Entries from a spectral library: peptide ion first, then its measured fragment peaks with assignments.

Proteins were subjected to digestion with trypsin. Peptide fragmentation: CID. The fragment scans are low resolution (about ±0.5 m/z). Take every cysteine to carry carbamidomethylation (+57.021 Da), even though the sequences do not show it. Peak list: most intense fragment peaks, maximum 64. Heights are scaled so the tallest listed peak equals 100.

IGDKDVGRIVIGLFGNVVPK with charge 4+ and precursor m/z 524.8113
{244.05, 11.3}(y2+) {307.34, 3.7} {309.10, 3.4} {343.15, 10.0}(y3+)
{372.31, 5.4} {380.83, 42.0}(y7++) {437.14, 9.1}(y8++) {441.05, 11.7}
{442.04, 3.1} {446.34, 13.5}(b13+++) {463.10, 3.9} {463.94, 3.3}
{467.98, 3.2} {470.46, 3.5} {485.90, 3.4} {488.43, 5.4}
{489.33, 4.7} {490.58, 6.3} {495.45, 23.2}(b14+++) {496.56, 3.5}
{498.41, 3.0} {499.86, 3.8} {503.55, 5.3} {504.77, 72.0}
{505.51, 10.0} {507.00, 15.2} {507.90, 12.2} {508.94, 10.7}
{509.82, 8.7} {511.29, 4.1} {514.46, 20.2}(b15+++) {515.53, 6.2}
{517.19, 3.4} {552.51, 7.4} {556.32, 7.9}(y5+) {575.97, 3.7}
{584.17, 3.2} {585.52, 28.0}(b17+++) {586.20, 11.4} {588.23, 6.2}
{603.65, 5.0} {605.80, 7.2} {608.26, 4.0} {612.52, 42.0}(b12++)
{613.34, 37.3} {614.30, 9.0} {615.11, 3.8} {618.41, 45.2}(b18+++)
{619.10, 12.4} {650.80, 3.3} {655.87, 3.1} {662.21, 3.4}
{669.01, 100.0}(b13++) {669.91, 33.4} {700.40, 3.1} {742.54, 10.4}(b14++)
{743.55, 3.7} {760.36, 10.8}(y7+) {761.27, 6.3}(y7+ isotope) {770.90, 3.4}(b15++)
{828.10, 4.6}(b16++) {828.82, 5.7} {877.55, 8.5}(b17++) {878.61, 5.6}
Reliability: 99%